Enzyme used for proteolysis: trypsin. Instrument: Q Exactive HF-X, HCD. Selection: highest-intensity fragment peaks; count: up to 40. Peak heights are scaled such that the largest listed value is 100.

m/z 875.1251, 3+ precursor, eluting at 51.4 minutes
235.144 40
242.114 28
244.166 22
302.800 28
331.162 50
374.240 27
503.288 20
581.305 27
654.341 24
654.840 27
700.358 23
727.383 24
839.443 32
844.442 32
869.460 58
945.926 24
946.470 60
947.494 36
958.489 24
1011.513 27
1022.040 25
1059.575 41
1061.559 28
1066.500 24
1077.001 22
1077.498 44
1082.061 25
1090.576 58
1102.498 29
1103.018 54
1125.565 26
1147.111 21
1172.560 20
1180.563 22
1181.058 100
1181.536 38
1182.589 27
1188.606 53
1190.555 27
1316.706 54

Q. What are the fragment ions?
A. 242.114 = b3-H2O, 331.162 = b4, 374.240 = y3, 503.288 = y4, 581.305 = b6, 654.341 = b12++, 654.840 = b12++ isotope, 839.443 = b15++, 869.460 = precursor-NH3+++, 946.470 = y8, 1011.513 = b18++, 1022.040 = y17++, 1059.575 = y9, 1066.500 = b10, 1082.061 = y18-NH3++, 1090.576 = y18++, 1125.565 = b20++, 1147.111 = y19++, 1182.589 = b21++, 1188.606 = y10, 1316.706 = y11

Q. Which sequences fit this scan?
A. {"STAALHQENNKIKELSQEVENLK": "99%"}

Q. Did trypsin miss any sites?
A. Yes; the enzyme missed 2, after K11 and K13.

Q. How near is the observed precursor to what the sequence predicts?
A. Theoretical m/z = 875.1277, thus error = -3.0 ppm.